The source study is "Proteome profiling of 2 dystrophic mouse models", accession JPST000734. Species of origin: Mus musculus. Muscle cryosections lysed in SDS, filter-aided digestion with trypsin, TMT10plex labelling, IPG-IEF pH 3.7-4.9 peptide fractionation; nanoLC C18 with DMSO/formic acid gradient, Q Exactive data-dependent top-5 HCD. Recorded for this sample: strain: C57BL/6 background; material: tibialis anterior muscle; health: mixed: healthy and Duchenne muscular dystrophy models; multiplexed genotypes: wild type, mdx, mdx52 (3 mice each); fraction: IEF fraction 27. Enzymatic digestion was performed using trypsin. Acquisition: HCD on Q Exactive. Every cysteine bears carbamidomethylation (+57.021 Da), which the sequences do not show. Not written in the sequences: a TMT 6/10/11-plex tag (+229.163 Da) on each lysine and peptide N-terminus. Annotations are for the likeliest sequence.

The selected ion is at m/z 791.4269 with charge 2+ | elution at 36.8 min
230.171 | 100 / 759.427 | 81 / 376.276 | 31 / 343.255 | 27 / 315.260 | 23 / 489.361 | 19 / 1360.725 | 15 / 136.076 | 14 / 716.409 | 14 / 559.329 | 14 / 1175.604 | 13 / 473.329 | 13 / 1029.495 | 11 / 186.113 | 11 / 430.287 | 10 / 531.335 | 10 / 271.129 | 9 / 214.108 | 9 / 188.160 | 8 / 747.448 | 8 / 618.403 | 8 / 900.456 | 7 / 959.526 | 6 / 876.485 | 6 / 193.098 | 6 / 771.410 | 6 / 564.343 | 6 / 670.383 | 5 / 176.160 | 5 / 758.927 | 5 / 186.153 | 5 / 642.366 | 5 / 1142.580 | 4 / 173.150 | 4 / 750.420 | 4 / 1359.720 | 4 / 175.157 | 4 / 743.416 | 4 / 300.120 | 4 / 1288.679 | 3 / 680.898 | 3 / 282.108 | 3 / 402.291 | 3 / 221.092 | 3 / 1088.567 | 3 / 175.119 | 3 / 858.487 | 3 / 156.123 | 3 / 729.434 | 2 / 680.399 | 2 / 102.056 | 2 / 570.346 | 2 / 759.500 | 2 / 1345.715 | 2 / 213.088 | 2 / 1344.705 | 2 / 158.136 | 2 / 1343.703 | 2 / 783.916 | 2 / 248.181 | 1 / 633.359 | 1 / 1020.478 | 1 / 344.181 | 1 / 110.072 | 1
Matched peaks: 102.056 immonium E, 230.171 cleaved tag, 315.260 a1, 343.255 b1, 376.276 y1, 402.291 a2, 430.287 b2, 489.361 y2, 531.335 a3, 559.329 b3, 618.403 y3, 642.366 b4-CH4SO, 729.434 y4-H2O, 747.448 y4, 759.427 precursor-CH4SO++, 771.410 b5-CH4SO, 876.485 y5, 900.456 b6-CH4SO, 959.526 y6-CH4SO, 1029.495 b7-CH4SO, 1088.567 y7-CH4SO, 1142.580 b8-CH4SO, 1175.604 y8-CH4SO
Sequences that fit:
* ISEM[+15.9949]EEELK | 99%
Formula: C62[13C]8H118N12[15N]2O24S
Monoisotopic mass: 1580.8373 Da
Matched intensity: 68%
Cleavages seen: 8 of 8
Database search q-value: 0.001
Residues the ladder does not order: none